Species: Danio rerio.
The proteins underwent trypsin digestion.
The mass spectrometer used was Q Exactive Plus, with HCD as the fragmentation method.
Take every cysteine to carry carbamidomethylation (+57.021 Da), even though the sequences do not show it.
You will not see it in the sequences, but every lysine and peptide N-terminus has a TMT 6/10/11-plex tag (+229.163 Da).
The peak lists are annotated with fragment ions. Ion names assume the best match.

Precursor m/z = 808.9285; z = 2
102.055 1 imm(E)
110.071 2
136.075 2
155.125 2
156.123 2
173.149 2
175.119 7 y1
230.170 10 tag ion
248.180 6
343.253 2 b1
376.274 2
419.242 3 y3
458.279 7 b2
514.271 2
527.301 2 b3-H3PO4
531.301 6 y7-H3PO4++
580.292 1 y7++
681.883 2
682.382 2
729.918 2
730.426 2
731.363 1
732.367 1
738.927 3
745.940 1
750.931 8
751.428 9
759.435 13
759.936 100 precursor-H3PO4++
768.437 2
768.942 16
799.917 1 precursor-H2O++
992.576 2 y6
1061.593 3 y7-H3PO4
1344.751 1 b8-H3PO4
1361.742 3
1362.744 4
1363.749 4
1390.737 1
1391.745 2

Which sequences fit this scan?
LDS[+79.9663]KSEMLR
How sure: 98%
Lower-ranked matches: none close

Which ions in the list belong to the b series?
b1 and b2.

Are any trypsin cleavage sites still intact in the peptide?
n = 1; after K4.

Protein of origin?
Myotubularin-related protein 12 isoform X1 (mtmr12, A0ACD6B7K6), residues 201 to 209.

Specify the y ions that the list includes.
y1, y3, y6 and y7.